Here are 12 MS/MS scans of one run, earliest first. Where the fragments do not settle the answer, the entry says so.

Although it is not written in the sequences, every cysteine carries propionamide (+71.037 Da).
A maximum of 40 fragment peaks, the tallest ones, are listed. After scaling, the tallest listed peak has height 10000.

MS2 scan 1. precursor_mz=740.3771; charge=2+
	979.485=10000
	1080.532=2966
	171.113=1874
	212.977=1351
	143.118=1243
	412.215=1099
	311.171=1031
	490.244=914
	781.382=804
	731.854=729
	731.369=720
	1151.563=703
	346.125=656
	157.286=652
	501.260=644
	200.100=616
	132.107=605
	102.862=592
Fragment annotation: 781.382: y_7 | 979.485: y_9 +PT | 490.244: y_9^2 | 1080.532: y_10 +T | 1151.563: y_11 +A | 171.113: b_2 +GL | 501.260: b_6 | 311.171: b_4-18 | 143.118: a_2 | 731.369: precursor-18^2 | 731.854: precursor-17^2
Interpretation: GLASATPTTSSSMIR (0.90)
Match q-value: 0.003 | Species: Bos taurus | Order taken from the database: G1-L2, A3-S4, P7-T8, T9-R15

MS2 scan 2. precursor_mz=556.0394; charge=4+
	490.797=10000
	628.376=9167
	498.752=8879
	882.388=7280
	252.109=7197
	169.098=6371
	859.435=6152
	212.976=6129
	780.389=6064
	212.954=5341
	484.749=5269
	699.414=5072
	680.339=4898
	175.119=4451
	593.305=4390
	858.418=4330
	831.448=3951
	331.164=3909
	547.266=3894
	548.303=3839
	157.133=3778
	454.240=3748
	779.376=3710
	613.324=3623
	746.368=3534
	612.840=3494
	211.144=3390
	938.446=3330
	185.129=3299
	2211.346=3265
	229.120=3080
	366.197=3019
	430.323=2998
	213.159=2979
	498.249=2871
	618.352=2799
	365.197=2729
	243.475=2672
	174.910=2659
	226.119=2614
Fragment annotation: 175.119: y_1 +R | 628.376: y_5 | 699.414: y_6 +A | 490.797: y_9^2 +PAL | 548.303: y_10^2 +D | 612.840: y_11^2 +E | 185.129: b_2 +AL | 680.339: b_7 | 882.388: b_9 +SD | 498.249: b_10^2 +L | 157.133: a_2 | 498.752: b_10^2 M+1
Interpretation: ALSHDGVSDLEDPALAPLKDR at M+2 (0.90)
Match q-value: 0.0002 | Species: Bos taurus | Order taken from the database: A1-L2, S3-V7, S8-D9, P13-L15, P17-D20

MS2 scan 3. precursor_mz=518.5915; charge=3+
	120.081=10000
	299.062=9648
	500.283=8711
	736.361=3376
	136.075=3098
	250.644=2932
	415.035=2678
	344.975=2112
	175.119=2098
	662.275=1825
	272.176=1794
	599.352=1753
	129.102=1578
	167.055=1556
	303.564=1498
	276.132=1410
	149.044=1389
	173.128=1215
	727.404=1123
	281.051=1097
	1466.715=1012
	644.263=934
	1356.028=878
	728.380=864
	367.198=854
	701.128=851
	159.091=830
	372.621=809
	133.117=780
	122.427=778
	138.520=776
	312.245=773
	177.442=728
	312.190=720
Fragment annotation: 175.119: y_1 +R | 500.283: y_4 +PVQ(deam) | 250.644: y_4^2 | 599.352: y_5 +V | 727.404: y_6 +Q | 276.132: b_2 +QF | 662.275: b_6-18 | 120.081: immonium F
Interpretation: QFTDSTFQVPVQ(deam)R (0.85)
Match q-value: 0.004 | Species: Bos taurus | Order taken from the database: Q1-F2, T3-F7, P10-Q12

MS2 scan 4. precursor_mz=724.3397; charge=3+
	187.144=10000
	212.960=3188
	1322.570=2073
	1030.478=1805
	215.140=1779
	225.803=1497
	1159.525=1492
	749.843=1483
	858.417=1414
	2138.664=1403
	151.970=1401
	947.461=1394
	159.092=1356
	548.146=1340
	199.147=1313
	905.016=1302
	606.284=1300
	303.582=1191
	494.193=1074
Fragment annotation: 858.417: y_8 | 1030.478: y_10 +GD | 1159.525: y_11 +E | 1322.570: y_12 +Y | 215.140: b_2 +TL | 187.144: a_2 | 159.092: immonium W
Interpretation: TLYGNIWYEGDSASHEVTK at M+1 (0.80); TLYGN(deam)IWYEGDSASHEVTK (0.05)
Species: Bos taurus

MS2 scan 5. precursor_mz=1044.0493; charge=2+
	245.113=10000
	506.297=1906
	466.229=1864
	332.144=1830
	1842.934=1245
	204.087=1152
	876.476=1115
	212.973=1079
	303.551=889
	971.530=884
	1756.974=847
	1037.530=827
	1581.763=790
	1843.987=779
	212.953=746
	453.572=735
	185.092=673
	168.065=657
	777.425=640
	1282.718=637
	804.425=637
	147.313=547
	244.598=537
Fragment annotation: 245.113: y_2 +PE | 332.144: y_3 +S | 506.297: b_4 | 971.530: b_9 | 1282.718: b_12 +PTL | 185.092: internal-SP | 466.229: internal-PPGVD
Interpretation: KYTLPPGVDPTLVSSSLSPE (0.90)
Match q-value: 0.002 | Species: Bos taurus | Order taken from the database: K1-L4, P5-D9, P10-L12, V13-L17, P19-E20

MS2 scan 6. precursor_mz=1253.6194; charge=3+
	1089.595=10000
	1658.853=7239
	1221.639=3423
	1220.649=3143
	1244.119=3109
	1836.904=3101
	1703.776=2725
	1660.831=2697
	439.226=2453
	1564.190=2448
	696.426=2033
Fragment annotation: 1089.595: y_10 | 1220.649: y_11 +M | 1658.853: y_15 | 1703.776: b_16
Interpretation: YFNPIGAHASGCIGEDPQGIPNNLMPYVSQVAIGR at M+2 (0.60)

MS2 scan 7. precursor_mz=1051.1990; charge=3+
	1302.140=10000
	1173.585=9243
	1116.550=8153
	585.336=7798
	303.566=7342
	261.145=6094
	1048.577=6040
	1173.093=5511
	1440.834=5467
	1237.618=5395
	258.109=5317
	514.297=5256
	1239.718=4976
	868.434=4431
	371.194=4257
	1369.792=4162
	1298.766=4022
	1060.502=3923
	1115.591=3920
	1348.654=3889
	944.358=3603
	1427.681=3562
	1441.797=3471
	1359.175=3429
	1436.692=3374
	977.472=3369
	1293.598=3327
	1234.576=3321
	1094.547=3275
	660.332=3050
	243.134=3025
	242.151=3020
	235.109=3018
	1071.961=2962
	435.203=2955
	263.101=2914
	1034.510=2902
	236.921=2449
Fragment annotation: 261.145: y_2 +LE | 435.203: y_4 +SS | 243.134: b_2 +LE | 371.194: b_3 +Q | 977.472: b_8 | 1234.576: b_10 +QE | 1116.550: b_18^2 | 1173.093: b_19^2 +L | 1436.692: b_24-17^2 | 1173.585: b_19^2 M+1
Interpretation: LEQNQQHVQELQQEKEELLQELSSLE at M+2 (0.35); LEQNQQHVQELQ(deam)QEKEELLQELSSLE at M+1 (0.15); LEQNQQHVQELQQ(deam)EKEELLQELSSLE at M+1 (0.10); LEQNQQHVQ(deam)ELQQEKEELLQELSSLE at M+1 (0.10)

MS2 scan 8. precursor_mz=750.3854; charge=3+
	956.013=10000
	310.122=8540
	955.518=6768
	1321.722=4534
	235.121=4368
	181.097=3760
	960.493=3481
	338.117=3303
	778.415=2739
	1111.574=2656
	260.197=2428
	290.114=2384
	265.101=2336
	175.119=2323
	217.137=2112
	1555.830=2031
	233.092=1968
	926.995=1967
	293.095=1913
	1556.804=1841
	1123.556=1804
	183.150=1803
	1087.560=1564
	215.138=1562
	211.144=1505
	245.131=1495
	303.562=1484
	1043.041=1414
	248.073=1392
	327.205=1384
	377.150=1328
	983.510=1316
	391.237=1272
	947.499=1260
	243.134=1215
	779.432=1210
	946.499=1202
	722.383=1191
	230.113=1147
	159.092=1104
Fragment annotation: 260.197: y_2 +LK | 391.237: y_3 +M | 1111.574: y_10 | 1321.722: y_12 +PI | 1555.830: y_14 +PH | 778.415: y_14^2 | 926.995: y_17^2 +PSL | 955.518: y_18^2 +G | 338.117: b_2 +YC | 946.499: y_18-18^2 | 310.122: a_2 | 956.013: y_18^2 M+1
Interpretation: YCGPSLPHPITSFSNALMLK at M+2 (0.90)
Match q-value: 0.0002 | Species: Bos taurus | Order taken from the database: Y1-C2, P4-L6, P7-H8, P9-I10, T11-L17, L19-K20

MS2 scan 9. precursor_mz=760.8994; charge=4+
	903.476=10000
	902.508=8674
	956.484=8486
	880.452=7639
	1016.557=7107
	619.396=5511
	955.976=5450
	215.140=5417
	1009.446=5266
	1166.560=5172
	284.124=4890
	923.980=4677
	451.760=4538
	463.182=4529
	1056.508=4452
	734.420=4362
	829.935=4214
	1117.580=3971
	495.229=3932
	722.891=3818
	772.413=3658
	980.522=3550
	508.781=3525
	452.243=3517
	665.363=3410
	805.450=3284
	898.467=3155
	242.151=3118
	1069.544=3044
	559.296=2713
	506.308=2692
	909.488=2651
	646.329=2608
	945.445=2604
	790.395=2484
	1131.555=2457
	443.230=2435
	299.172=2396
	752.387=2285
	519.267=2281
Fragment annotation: 506.308: y_4 | 619.396: y_5 +L | 734.420: y_6 +D | 805.450: y_7 +A | 902.508: y_8 +P | 451.760: y_8^2 | 955.976: y_18^2 | 956.484: y_27^3 | 495.229: b_5 | 790.395: b_8 +PPT | 903.476: b_9 +L | 452.243: b_9^2 | 1016.557: b_10 +L | 508.781: b_10^2 | 1069.544: b_21^2 | 923.980: y_18-64^2 | 443.230: b_9-18^2 | 215.140: internal-TL | 284.124: internal-DPA
Interpretation: TAHANPPTLLLPVAHM(ox)LDGGDPADLAFLR at M+1 (0.85)
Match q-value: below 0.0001 | Species: Bos taurus | Order taken from the database: T1-A2, H3-N5, P6-T8, P12-D21, A26-R29

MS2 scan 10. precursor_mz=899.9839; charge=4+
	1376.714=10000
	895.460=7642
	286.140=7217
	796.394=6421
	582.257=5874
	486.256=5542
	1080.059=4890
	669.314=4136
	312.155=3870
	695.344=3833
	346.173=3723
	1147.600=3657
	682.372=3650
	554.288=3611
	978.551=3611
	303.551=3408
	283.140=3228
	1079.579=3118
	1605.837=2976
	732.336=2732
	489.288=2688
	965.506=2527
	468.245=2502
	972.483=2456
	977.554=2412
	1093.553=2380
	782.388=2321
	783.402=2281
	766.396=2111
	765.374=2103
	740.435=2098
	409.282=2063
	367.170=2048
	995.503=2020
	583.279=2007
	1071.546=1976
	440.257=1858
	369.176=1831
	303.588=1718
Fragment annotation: 367.170: y_3 +HPN | 582.257: y_5 +SQ | 695.344: y_6 +L | 796.394: y_7 +T | 895.460: y_8 +V | 1376.714: y_13 | 995.503: y_19^2 | 1079.579: y_21^2 +PA | 286.140: b_3 +VAD | 486.256: b_5 +LS | 682.372: b_7 +PV | 977.554: b_10 +PVV | 468.245: b_5-18 | 283.140: internal-PAN | 312.155: internal-PVD | 409.282: internal-PVVL | 554.288: internal-PANTGL
Interpretation: VADLSPVPVVLYSVPANTGLDLPVDAVVTLSQHPN (0.90)
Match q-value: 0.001 | Species: Bos taurus | Order taken from the database: V1-D3, L4-S5, P6-V7, P8-V10, L11-V14, P15-A16, N17-L22, P23-V27, S31-Q32, H33-N35

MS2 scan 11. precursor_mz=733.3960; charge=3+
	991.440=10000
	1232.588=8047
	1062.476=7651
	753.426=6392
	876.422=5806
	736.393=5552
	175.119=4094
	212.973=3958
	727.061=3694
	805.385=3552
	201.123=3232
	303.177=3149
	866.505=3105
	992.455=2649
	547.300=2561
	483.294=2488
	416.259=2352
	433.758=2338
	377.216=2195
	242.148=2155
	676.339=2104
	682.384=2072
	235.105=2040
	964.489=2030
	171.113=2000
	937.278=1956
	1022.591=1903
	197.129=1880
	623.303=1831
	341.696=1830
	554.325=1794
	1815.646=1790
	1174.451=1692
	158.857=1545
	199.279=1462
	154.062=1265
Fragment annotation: 175.119: y_1 +R | 303.177: y_2 +Q | 416.259: y_3 +L | 547.300: y_4 +M | 676.339: y_5 +E | 805.385: y_6 +E | 876.422: y_7 +A | 991.440: y_8 +D | 1062.476: y_9 +A | 1232.588: y_11 +GL | 682.384: b_8 | 753.426: b_9 +A | 866.505: b_10 +L | 1022.591: b_12 +VG | 736.393: b_9-17 | 727.061: precursor-18^3 | 171.113: internal-GL | 242.148: internal-LQ
Interpretation: QAGVLAAAALVGLADAEEMLQR at M+1 (0.99)
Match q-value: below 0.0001 | Species: Bos taurus | Order taken from the database: Q1-A8

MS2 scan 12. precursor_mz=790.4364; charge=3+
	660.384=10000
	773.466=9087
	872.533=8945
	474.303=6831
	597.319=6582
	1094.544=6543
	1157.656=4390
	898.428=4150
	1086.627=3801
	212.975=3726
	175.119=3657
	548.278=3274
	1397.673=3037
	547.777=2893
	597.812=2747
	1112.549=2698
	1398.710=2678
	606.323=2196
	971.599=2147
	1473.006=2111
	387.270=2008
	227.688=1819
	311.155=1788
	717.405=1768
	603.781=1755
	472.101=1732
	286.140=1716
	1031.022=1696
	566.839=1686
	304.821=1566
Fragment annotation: 175.119: y_1 +R | 387.270: y_3 +VL | 474.303: y_4 +S | 660.384: y_5 +W | 773.466: y_6 +L | 872.533: y_7 +V | 971.599: y_8 +V | 1086.627: y_9 +D | 1157.656: y_10 +A | 898.428: b_8 | 1112.549: b_10 +LT | 1094.544: b_10-18 | 286.140: internal-VAD
Interpretation: TPWLVGDELTVADVVLWSVLR at M+1 (0.99)
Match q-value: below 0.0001 | Species: Bos taurus | Order taken from the database: T1-E8, L9-T10, V19-L20

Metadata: The biological source of the sample is Bos taurus. Sample details: strain: German Holstein; material: kidney cortex and medulla; medium: total mixed ration, 15% crude protein. Cleaved with trypsin. Recorded on Q Exactive HF.